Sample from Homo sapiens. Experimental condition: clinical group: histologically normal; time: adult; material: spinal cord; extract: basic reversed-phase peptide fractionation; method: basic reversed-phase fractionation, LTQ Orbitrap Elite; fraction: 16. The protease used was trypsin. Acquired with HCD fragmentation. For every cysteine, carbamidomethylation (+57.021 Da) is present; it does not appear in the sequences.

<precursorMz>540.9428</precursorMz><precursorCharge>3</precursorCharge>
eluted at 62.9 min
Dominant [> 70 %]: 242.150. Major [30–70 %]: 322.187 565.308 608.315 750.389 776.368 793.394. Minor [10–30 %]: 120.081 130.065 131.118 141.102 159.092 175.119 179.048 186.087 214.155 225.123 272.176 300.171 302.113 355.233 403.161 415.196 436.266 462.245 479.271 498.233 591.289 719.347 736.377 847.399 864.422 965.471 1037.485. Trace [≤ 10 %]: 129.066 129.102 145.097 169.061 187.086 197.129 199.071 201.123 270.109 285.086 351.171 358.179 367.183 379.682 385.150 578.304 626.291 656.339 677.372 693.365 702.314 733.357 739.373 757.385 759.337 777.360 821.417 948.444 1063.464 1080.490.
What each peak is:
y1 +R: 175.119
y2 +F: 322.187
y3 +R(cit): 479.271
y4 +E: 608.315
y5 +Q: 736.377
y6 +G: 793.394
y7 +A: 864.422
y8 +T: 965.471
b2 +IQ: 242.150
b3 +L: 355.233
b5 +WD: 656.339
b6 +T: 757.385
y3-NH3: 462.245
y4-NH3: 591.289
y5-NH3: 719.347
y6-NH3: 776.368
y7-NH3: 847.399
y8-NH3: 948.444
b2-NH3: 225.123
b6-H2O: 739.373
a2: 214.155
AG internal: 129.066
GQ internal: 186.087
LW-CO internal: 272.176
LW internal: 300.171
WD internal: 302.113
WDT-H2O internal: 385.150
WDT internal: 403.161
LWD internal: 415.196
imm. F: 120.081
imm. W: 159.092
Leading candidate: IQLWDTAGQER(cit)FR - near certain
PTMs: citrullination on R11; Formula: C72H109N21O22; Precursor error: +0.6 ppm; Matched intensity: 65%; Bond coverage: 10 of 12; Residues whose order the peaks leave open: I1-Q2, W4-D5